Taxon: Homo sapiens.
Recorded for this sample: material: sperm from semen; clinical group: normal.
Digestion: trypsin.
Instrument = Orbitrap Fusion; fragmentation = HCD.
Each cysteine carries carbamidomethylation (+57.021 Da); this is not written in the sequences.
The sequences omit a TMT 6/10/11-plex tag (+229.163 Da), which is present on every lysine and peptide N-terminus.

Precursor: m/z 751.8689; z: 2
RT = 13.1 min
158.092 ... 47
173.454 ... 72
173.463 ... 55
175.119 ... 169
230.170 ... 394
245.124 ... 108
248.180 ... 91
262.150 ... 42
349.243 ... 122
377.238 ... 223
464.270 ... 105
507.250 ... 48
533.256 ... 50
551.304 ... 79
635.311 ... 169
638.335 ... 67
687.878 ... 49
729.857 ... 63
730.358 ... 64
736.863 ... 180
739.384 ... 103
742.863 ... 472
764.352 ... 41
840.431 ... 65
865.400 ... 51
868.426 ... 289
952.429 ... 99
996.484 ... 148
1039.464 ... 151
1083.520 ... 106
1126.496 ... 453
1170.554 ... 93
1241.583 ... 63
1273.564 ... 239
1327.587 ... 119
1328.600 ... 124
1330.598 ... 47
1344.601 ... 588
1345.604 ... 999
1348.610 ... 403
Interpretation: FSSSTEQSSASR, 99%
Modifications: only the fixed ones
Elemental formula: C58[13C]4H100N17[15N]O25
Error: +1.4 ppm
Share of listed intensity explained: 54%
Bonds covered: 11 of 11
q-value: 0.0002
Precursor neutral mass: 1501.723 Da
Residues the ladder does not order: none
Peak assignments: 175.119 y1+, 262.150 y2+, 507.250 y5+, 635.311 y6+, 764.352 y7+, 865.400 y8+, 952.429 y9+, 1039.464 y10+, 1126.496 y11+, 377.238 b1+, 464.270 b2+, 551.304 b3+, 638.335 b4+, 739.384 b5+, 868.426 b6+, 996.484 b7+, 1083.520 b8+, 1170.554 b9+, 1241.583 b10+, 158.092 y1-NH3+, 245.124 y2-NH3+, 349.243 a1+, 840.431 a6+, 742.863 p-H2O++, 230.170 tag ion